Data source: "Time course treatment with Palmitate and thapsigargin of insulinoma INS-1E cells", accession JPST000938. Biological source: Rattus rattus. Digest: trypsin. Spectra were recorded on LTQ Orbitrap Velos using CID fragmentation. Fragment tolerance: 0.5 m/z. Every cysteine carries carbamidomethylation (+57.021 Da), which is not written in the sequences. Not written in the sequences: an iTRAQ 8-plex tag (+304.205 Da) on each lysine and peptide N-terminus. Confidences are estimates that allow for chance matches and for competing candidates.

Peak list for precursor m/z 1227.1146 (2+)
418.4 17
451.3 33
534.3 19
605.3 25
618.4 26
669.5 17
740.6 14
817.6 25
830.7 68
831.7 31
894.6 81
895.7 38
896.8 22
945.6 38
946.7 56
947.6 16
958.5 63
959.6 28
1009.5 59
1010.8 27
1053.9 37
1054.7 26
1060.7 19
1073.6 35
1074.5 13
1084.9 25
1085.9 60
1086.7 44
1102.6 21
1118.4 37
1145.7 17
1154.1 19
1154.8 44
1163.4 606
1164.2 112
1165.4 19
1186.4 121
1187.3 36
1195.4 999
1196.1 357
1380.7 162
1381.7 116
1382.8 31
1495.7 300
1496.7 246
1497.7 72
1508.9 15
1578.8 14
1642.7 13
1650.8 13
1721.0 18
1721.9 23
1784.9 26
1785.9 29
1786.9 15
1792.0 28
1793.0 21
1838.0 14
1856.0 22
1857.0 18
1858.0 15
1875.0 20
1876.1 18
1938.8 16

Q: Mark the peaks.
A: {"451.3": "y1", "618.4": "b3", "669.5": "y3", "817.6": "b5", "946.7": "b6", "947.6": "b6 isotope", "958.5": "y6", "959.6": "y6 isotope", "1009.5": "y15-H2O++", "1073.6": "y7", "1074.5": "y7 isotope", "1102.6": "b7", "1380.7": "b9", "1381.7": "b9 isotope", "1495.7": "b10", "1496.7": "b10 isotope", "1784.9": "b13", "1785.9": "b13 isotope", "1856.0": "b14", "1857.0": "b14 isotope"}

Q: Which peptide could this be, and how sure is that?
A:
* LAEQAERYDDM(+15.99)AAAM(+15.99)K	high, 95%

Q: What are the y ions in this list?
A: y1, y3, y6 and y7.

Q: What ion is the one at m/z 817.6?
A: The peak at m/z 817.6 comes from b5, that is, the first 5 residues (LAEQA), charge 1+.